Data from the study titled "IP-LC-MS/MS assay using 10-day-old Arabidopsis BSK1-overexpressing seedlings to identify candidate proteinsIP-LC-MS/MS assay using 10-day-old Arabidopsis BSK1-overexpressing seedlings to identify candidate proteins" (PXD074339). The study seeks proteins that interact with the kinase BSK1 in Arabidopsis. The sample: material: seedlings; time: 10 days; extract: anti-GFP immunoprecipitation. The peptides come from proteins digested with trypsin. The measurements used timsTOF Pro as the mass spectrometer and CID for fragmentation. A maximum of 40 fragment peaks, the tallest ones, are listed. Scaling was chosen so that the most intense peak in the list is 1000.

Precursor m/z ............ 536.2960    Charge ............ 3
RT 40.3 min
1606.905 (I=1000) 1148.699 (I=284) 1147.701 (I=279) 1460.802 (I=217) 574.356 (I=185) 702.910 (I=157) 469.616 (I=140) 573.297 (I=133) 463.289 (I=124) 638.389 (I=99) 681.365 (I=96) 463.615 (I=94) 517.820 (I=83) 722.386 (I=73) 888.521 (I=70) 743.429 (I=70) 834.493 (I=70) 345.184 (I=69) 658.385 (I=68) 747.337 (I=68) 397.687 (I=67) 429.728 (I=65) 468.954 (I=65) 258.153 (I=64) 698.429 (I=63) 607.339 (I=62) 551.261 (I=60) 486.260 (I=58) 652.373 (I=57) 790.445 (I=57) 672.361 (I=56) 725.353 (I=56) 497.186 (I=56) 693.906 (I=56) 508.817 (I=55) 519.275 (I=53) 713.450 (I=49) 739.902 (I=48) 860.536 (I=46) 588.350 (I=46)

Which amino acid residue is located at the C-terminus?
K (lysine).

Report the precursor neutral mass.
Neutral mass = 3 × (m/z − 1.00728) = 1605.866 Da.

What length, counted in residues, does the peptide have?
14 residues.

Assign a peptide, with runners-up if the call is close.
1. SDEKLLSVFREGVK: 99%

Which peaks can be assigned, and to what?
* 588.350 = y5
* 834.493 = y7
* 1147.701 = y10
* 574.356 = y10^2
* 638.389 = y11^2
* 702.910 = y12^2
* 468.954 = y12^3
* 573.297 = b5
* 681.365 = b12^2
* 1460.802 = b13
* 693.906 = y12-H2O^2
* 672.361 = b12-H2O^2
* 722.386 = b13-NH3^2
* 1606.905 = precursor
* 486.260 = int. DEKL
* 1148.699 = y10+i